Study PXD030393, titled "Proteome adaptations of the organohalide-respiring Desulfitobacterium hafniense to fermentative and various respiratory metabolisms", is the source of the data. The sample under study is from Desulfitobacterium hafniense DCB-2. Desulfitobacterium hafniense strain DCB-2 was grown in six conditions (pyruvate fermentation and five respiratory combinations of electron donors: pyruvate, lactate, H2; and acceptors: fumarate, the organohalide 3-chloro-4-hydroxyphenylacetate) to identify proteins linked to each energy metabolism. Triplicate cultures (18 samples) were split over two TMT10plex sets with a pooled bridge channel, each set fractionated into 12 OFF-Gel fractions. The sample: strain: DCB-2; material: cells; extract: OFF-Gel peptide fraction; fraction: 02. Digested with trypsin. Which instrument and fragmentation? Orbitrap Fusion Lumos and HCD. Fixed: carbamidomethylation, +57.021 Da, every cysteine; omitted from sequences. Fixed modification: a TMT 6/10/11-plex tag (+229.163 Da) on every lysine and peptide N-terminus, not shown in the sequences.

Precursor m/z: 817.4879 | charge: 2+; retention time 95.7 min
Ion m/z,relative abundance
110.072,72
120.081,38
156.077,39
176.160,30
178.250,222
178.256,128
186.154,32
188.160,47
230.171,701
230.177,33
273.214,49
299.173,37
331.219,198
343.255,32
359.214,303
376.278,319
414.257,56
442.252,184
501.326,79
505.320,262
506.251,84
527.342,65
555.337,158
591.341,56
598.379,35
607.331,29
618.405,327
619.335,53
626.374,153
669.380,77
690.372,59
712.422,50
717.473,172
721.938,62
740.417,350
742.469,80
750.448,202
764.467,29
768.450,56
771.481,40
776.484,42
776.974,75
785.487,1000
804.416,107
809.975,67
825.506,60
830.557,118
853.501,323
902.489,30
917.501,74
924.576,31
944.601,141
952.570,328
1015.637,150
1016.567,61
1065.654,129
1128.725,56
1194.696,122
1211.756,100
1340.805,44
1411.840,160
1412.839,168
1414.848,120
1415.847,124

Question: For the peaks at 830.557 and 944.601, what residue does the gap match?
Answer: The gap amounts to 114.044; the matching residue is asparagine (N) at residue mass 114.043.

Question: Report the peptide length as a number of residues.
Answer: The peptide is 10 residues long.

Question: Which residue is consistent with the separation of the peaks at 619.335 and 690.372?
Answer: The two peaks differ by 71.037; this matches alanine (A), residue mass 71.037.

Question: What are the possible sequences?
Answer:
#1 EM[Oxidation]LANLVIEK (0.99)

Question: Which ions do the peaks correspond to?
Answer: y1 at 376.278, y2 at 505.320, y3 at 618.405, y4 at 717.473, y5 at 830.557, y6 at 944.601, y7 at 1015.637, y8 at 1128.725, b1 at 359.214, b2 at 506.251, b3 at 619.335, b4 at 690.372, b5 at 804.416, b6 at 917.501, b7 at 1016.567, y9-CH4SO at 1211.756, b2-CH4SO at 442.252, b3-CH4SO at 555.337, b4-CH4SO at 626.374, b5-CH4SO at 740.417, b6-CH4SO at 853.501, b7-CH4SO at 952.570, b8-CH4SO at 1065.654, b9-CH4SO at 1194.696, a1 at 331.219, a3 at 591.341, precursor-CH4SO 2+ at 785.487, int. LAN at 299.173, cleaved tag at 230.171

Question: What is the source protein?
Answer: Uncharacterized protein (Dhaf_3797, B8FRQ3), residues 45 to 54.

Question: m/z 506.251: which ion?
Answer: The m/z 506.251 peak is b2, meaning the first 2 residues (EM), charge 1+.